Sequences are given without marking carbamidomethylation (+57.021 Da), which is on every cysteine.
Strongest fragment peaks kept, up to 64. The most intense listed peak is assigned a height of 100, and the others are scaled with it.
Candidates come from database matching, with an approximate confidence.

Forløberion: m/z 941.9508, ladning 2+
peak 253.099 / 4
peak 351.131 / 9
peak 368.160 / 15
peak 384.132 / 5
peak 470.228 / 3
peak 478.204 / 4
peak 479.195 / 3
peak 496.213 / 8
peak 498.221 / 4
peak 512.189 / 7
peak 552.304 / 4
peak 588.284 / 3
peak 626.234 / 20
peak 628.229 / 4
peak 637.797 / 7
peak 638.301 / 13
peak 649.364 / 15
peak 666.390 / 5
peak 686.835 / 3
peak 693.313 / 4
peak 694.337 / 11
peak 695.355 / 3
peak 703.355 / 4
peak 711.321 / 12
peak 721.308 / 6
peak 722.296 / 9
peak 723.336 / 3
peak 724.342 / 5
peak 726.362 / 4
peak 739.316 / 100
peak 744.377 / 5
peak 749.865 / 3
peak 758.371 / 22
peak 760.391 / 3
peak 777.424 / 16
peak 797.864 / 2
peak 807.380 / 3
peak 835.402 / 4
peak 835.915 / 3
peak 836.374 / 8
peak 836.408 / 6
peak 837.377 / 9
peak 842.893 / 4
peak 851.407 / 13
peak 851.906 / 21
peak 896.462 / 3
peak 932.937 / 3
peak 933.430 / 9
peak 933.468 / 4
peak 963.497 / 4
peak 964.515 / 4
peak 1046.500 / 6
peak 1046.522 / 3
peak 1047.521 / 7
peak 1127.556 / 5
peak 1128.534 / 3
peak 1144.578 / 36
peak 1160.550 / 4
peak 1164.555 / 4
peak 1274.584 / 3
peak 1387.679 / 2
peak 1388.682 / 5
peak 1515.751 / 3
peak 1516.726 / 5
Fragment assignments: 368.160 y2 +WY | 496.213 y3 +Q | 723.336 y5 +NL | 837.377 y6 +N | 1047.521 y8 +PL | 1144.578 y9 +P | 384.132 b3 +MDH | 512.189 b4 +Q | 626.234 b5 +N | 739.316 b6 +I | 836.374 b7 +P | 933.430 b8 +P | 1046.500 b9 +L | 1160.550 b10 +N | 1274.584 b11 +N | 637.797 b11²⁺ | 1387.679 b12 +L | 694.337 b12²⁺ | 1515.751 b13 +Q | 758.371 b13²⁺ | 851.407 b14²⁺ +W | 478.204 y3-H2O | 479.195 y3-NH3 | 1127.556 y9-NH3 | 721.308 b6-H2O | 722.296 b6-NH3 | 749.865 b13-NH3²⁺ | 842.893 b14-NH3²⁺ | 711.321 a6 | 932.937 parent-H2O²⁺ | 649.364 int PPLNNL | 851.906 b14²⁺ isotope
Top candidate: MDHQNIPPLNNLQWY (high)
PTMs: none
Molecular formula: C85H123N23O24S
Theoretical neutral mass: 1881.8832 Da
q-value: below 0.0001
Observed mass: 1881.887 Da
Order not fixed by the main ion series: M1-H3

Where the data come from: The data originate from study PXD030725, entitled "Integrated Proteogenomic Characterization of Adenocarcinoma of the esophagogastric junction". This one is from Homo sapiens. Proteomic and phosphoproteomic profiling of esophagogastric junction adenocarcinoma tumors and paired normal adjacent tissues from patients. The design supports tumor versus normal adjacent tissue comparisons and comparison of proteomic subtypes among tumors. Recorded for this sample: material: esophagogastric junction tissue. Proteins were subjected to digestion with trypsin. Data were collected on autoflex.